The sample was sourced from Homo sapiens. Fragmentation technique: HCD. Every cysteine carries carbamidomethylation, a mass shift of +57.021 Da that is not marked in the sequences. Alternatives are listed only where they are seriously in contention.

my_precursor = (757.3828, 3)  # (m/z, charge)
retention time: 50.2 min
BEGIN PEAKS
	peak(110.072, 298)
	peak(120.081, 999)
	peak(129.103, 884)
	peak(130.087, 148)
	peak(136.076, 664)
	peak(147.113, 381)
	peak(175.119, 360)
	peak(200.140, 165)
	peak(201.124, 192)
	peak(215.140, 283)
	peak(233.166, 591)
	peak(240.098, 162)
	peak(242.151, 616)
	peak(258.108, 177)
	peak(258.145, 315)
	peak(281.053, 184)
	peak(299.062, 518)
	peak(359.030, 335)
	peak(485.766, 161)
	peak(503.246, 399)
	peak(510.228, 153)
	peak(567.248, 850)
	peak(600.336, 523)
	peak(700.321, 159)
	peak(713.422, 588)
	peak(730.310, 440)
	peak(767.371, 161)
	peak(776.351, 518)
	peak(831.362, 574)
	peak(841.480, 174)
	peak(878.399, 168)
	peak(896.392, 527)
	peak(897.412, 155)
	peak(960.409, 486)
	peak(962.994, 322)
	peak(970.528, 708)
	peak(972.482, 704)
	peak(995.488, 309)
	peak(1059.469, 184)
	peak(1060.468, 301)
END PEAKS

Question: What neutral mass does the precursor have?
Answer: 2269.127 Da, which is the difference m/z − 1.00728 multiplied by 3.

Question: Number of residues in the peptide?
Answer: Length: 20 residues.

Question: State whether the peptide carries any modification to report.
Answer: Yes, oxidation on M18.

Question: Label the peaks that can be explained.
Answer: 129.103 (y1-H2O) | 130.087 (y1-NH3) | 136.076 (Y immonium) | 147.113 (y1) | 201.124 (internal SI) | 240.098 (internal QE-H2O) | 242.151 (internal LQ) | 258.108 (internal QE) | 258.145 (b2) | 485.766 (b9++) | 503.246 (y5-CH4SO) | 510.228 (y4) | 567.248 (y5) | 600.336 (b6) | 713.422 (b7) | 730.310 (y6) | 831.362 (y7) | 841.480 (b8) | 960.409 (y8) | 970.528 (b9) | 1059.469 (y9)

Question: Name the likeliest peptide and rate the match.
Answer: KEAASILQELQVETYGSM(+15.99)EK (0.99)